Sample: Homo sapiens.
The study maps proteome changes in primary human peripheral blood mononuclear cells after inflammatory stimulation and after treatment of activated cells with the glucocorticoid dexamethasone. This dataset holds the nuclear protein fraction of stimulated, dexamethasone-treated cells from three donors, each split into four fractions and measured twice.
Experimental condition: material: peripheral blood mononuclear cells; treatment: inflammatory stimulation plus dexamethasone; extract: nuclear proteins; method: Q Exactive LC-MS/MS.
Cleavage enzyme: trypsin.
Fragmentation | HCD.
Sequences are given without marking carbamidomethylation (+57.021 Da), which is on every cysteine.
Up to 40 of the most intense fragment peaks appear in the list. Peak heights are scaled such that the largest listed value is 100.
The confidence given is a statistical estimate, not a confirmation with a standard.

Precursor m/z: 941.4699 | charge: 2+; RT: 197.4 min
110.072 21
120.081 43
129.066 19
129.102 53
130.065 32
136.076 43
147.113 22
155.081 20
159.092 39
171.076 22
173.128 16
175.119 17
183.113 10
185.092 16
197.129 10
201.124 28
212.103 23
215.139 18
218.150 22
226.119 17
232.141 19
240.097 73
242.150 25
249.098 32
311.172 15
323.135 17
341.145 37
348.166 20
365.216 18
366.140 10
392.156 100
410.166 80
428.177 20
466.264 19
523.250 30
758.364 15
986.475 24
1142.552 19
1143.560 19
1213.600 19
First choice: (-17.03)-QQTSLQAGVLDYETFAK
Match confidence: secure, 99%
Chemical formula: C84H128N20O29 | Calculated monoisotopic mass: 1880.9156 Da | Error: +5.1 ppm | Share of listed intensity explained: 61% | From protein: Nesprin-1 (SYNE1, Q8NF91) | Residues: 7343-7359 | Order taken from the database: Q1-Q2, L5-Q6, G8-V9, L10-D11, Y12-E13
Matched peaks: 147.113 y1 | 218.150 y2 | 365.216 y3 | 466.264 y4 | 758.364 y6 | 986.475 y8 | 1142.552 y10 | 1213.600 y11 | 240.097 b2 | 341.145 b3 | 428.177 b4 | 129.102 y1-H2O | 201.124 y2-NH3 | 323.135 b3-H2O | 410.166 b4-H2O | 523.250 b5-H2O | 212.103 a2 | 129.066 int. AG | 242.150 int. LQ | 120.081 imm(F) | 136.076 imm(Y) | 1143.560 y10 iso1